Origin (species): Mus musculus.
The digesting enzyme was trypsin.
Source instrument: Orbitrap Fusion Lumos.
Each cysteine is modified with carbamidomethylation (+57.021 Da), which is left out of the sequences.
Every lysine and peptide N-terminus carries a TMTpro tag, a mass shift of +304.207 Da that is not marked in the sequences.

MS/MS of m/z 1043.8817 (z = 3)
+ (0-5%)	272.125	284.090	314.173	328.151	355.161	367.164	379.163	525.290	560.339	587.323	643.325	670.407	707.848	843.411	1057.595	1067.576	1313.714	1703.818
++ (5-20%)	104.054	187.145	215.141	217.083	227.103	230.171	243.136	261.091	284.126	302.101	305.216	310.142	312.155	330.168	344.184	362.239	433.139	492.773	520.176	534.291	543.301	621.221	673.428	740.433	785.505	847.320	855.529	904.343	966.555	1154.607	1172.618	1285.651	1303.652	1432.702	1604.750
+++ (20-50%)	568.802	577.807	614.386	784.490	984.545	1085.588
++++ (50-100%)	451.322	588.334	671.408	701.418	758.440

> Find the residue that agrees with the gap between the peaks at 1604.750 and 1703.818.
Observed 99.068, residue mass 99.068, matched to valine (V).

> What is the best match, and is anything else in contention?
GPELGPETSMEGDVLDTLEALGYK
Posterior probability: 99%
Not ruled out: none

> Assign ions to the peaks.
671.408,y3
758.440,b5
701.418,b4
451.322,y1
588.334,b3
984.545,b7
614.386,y2
784.490,y4
1085.588,b8
855.529,y5
1172.618,b9
362.239,b1
673.428,a4
1154.607,b9-H2O
1303.652,b10
312.155,internal-LDT-H2O
305.216,intact tag
227.103,internal-PE
330.168,internal-LDT
1604.750,b13
1432.702,b11
740.433,b5-H2O
433.139,internal-MEGD
215.141,internal-TL
302.101,internal-EGD
261.091,internal-ME
310.142,internal-PET-H2O
243.136,internal-EL
966.555,y6-H2O
217.083,internal-DT
104.054,M immonium
1285.651,b10-H2O
344.184,internal-TLE
187.145,internal-TL-CO
284.126,internal-GPE
284.090,internal-EGD-H2O
1703.818,b14
560.339,a3
328.151,internal-PET
314.173,internal-LEA
1067.576,b8-H2O
272.125,internal-GDV
1057.595,a8

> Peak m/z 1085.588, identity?
m/z 1085.588 represents b8, namely the first 8 residues (GPELGPET), charge 1+.